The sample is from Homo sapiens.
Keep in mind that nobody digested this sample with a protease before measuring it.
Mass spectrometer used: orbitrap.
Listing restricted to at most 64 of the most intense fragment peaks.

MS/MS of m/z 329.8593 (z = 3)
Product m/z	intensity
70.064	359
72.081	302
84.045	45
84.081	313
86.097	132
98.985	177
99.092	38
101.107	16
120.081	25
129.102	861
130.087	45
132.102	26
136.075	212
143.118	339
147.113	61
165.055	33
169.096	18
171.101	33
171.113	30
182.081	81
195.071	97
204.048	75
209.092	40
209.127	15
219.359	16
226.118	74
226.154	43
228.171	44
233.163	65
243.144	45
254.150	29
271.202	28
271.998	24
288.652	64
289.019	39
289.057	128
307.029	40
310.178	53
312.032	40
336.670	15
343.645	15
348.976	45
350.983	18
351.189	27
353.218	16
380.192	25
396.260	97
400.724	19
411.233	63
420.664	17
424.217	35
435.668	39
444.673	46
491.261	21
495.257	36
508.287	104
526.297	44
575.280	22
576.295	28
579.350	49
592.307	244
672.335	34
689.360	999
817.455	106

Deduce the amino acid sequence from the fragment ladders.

The neutral mass calculated from the precursor m/z 329.8593 and charge 3+ is 986.556 Da.

From a start of water plus a proton (19.018), the y ions read from the C-terminal end:
y1 182.081: +163.063 = Y
y2 310.178: +128.097 = K
y3 424.217: +114.039 = N
y4 495.257: +71.040 = A
y5 592.307: +97.050 = P
y6 689.360: +97.053 = P
y7 817.455: +128.095 = K
Gap from the last y ion to MH+: 170.11 = a gap that could be A + V, or G + L/I

b-ion ladder, read starting at the N-terminus, from a single proton (1.007):
b2 171.113: +170.106 = a gap that could be A + V, or G + L/I
b4 396.260: +225.147 = a gap that could be K + P

Reading, N- to C-terminus: [170.106 Da]KPPANKY (unresolved stretches are given as masses).

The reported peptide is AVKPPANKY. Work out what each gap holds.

170.106: AV, 170.106 by calculation
The peptide's calculated mass is 986.555 Da.

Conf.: very high, 99%
Peak assignments:
ion	m/z
imm(P)	70.064
imm(V)	72.081
imm(K-17)	84.081
imm(K)	101.107
imm(Y)	136.075
a(2)	143.118
internal PA	169.096
b(2)	171.113
y(1)	182.081
internal KP	226.154
internal VK	228.171
internal NK	243.144
y(2)	310.178
y(6)-17^2	336.670
internal PPAN	380.192
b(4)	396.260
y(7)-17^2	400.724
internal PANK	411.233
y(3)	424.217
y(4)	495.257
internal PPANK	508.287
y(5)-17	575.280
y(5)	592.307
y(6)-17	672.335
y(6)	689.360
y(7)	817.455